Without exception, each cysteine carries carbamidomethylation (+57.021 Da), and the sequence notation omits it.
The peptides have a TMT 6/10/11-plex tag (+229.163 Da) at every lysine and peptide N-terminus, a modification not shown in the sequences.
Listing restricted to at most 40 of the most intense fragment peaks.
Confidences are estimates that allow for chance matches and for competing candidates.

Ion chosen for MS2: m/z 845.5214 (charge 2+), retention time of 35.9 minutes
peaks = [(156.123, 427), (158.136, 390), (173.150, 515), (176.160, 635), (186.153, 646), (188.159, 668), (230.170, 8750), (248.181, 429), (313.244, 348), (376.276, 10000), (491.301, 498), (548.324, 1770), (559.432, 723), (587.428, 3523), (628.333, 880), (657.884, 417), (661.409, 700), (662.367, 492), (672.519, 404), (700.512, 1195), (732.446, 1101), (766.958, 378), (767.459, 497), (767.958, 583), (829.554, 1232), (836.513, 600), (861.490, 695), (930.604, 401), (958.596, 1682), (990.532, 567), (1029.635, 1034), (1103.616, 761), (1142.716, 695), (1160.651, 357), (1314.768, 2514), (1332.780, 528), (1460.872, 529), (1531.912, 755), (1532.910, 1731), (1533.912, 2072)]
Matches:
1. KLEEAERK: 80%
2. KIEEERAK: 10%
Fragment ions for the first candidate:
230.170	intact tag
376.276	y1
559.432	a1
587.428	b1
657.884	b7 2+
661.409	y3
672.519	a2
700.512	b2
732.446	y4
829.554	b3
836.513	p-H2O 2+
861.490	y5
958.596	b4
990.532	y6
1029.635	b5
1103.616	y7
1314.768	b7

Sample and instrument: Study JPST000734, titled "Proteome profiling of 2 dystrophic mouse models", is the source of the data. organism=Mus musculus. The sample: strain: C57BL/6 background; material: tibialis anterior muscle; health: mixed: healthy and Duchenne muscular dystrophy models; multiplexed genotypes: wild type, mdx, mdx52 (3 mice each); fraction: IEF fraction 64. Cleavage enzyme: trypsin. Instrument: Q Exactive (fragmentation by HCD).